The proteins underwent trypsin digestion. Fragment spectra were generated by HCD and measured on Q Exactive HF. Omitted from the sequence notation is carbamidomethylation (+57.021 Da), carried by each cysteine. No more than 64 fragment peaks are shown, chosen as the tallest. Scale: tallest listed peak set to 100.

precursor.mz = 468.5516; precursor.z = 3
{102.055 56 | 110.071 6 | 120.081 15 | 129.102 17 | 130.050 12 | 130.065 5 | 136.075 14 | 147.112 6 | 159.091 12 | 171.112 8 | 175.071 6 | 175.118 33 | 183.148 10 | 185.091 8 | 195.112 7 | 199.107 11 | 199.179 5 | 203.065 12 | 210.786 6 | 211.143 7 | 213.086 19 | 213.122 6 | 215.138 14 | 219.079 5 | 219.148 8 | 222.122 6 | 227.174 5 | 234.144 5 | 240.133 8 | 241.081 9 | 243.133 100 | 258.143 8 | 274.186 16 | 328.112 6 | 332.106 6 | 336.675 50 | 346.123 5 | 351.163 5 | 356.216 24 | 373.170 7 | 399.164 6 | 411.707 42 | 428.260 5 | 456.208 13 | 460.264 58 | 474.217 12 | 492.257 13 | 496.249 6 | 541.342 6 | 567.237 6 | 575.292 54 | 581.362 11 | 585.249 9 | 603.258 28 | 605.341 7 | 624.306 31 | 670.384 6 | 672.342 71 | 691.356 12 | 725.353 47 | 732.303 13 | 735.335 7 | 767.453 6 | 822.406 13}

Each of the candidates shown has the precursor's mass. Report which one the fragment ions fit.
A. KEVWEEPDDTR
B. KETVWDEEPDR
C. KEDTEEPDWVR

C, sequence KEDTEEPDWVR.

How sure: near certain, 99%
Annotation: 102.06 -> immonium E, 159.09 -> immonium W, 175.12 -> y1, 222.12 -> y3-17^2, 240.13 -> b2-18, 258.14 -> b2, 274.19 -> y2, 328.11 -> EDT-18 internal, 336.68 -> y5^2, 346.12 -> EDT internal, 373.17 -> b3, 399.16 -> PDW internal, 456.21 -> b4-18, 460.26 -> y3, 474.22 -> b4, 575.29 -> y4, 585.25 -> b5-18, 603.26 -> b5, 672.34 -> y5, 732.30 -> b6